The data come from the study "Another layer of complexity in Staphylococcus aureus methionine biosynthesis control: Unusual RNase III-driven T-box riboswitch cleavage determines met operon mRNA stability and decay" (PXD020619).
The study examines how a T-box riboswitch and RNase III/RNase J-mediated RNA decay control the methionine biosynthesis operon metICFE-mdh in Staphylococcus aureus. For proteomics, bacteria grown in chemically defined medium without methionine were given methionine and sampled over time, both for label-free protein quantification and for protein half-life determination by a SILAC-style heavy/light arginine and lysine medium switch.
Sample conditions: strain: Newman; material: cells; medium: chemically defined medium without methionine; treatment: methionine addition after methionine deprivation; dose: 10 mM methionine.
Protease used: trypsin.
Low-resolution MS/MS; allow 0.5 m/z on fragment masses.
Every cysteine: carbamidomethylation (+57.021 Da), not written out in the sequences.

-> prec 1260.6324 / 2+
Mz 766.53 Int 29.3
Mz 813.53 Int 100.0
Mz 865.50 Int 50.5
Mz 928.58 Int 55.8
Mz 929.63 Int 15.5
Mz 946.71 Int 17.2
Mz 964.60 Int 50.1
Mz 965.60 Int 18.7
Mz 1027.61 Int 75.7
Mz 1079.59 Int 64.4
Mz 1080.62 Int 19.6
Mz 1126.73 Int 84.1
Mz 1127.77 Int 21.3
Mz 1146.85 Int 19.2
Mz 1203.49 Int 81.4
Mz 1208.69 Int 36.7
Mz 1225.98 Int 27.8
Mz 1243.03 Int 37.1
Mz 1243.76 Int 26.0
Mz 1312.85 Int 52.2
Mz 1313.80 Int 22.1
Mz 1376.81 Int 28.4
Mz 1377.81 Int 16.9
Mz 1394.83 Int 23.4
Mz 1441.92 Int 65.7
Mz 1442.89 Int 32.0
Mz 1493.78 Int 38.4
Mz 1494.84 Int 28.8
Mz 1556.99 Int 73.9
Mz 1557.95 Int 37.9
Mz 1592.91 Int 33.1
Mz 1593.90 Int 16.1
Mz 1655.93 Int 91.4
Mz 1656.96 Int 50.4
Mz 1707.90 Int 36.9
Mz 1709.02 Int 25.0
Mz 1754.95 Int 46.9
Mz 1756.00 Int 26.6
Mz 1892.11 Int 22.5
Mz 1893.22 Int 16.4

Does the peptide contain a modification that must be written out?
Yes, the peptide is modified: a heavy SILAC label on R24.

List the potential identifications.
DLSNAGAHVVDESVVVDNNIVTSR[+10.0083]
Match confidence: confident
Lower-ranked matches: nothing close

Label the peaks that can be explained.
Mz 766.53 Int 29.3 b(8)
Mz 813.53 Int 100.0 y(7)
Mz 865.50 Int 50.5 b(9)
Mz 928.58 Int 55.8 y(8)
Mz 929.63 Int 15.5 y(8) 13C
Mz 946.71 Int 17.2 y(17)(2+) or b(10)-H2O
Mz 964.60 Int 50.1 b(10)
Mz 965.60 Int 18.7 b(10) 13C
Mz 1027.61 Int 75.7 y(9)
Mz 1079.59 Int 64.4 b(11)
Mz 1080.62 Int 19.6 b(11) 13C
Mz 1126.73 Int 84.1 y(10)
Mz 1127.77 Int 21.3 y(10) 13C
Mz 1146.85 Int 19.2 y(22)(2+)
Mz 1203.49 Int 81.4 y(23)(2+)
Mz 1208.69 Int 36.7 b(12)
Mz 1225.98 Int 27.8 y(11)
Mz 1243.03 Int 37.1 unassigned
Mz 1243.76 Int 26.0 unassigned
Mz 1312.85 Int 52.2 y(12)
Mz 1313.80 Int 22.1 y(12) 13C
Mz 1376.81 Int 28.4 b(14)-H2O
Mz 1377.81 Int 16.9 b(14)-H2O 13C
Mz 1394.83 Int 23.4 b(14)
Mz 1441.92 Int 65.7 y(13)
Mz 1442.89 Int 32.0 y(13) 13C
Mz 1493.78 Int 38.4 b(15)
Mz 1494.84 Int 28.8 b(15) 13C
Mz 1556.99 Int 73.9 y(14)
Mz 1557.95 Int 37.9 y(14) 13C
Mz 1592.91 Int 33.1 b(16)
Mz 1593.90 Int 16.1 b(16) 13C
Mz 1655.93 Int 91.4 y(15)
Mz 1656.96 Int 50.4 y(15) 13C
Mz 1707.90 Int 36.9 b(17)
Mz 1709.02 Int 25.0 b(17) 13C
Mz 1754.95 Int 46.9 y(16)
Mz 1756.00 Int 26.6 y(16) 13C
Mz 1892.11 Int 22.5 y(17)
Mz 1893.22 Int 16.4 y(17) 13C

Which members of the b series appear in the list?
b8, b9, b10, b11, b12, b14, b15, b16 and b17.

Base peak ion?
Identity of m/z 813.53: y(7) - the last 7 residues (NNIVTSR), charge 1+.

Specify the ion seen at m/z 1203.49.
The peak at m/z 1203.49 is y(23)(2+): the last 23 residues (LSNAGAHVVDESVVVDNNIVTSR), charge 2+.

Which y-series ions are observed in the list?
y7, y8, y9, y10, y11, y12, y13, y14, y15, y16, y17, y22 and y23.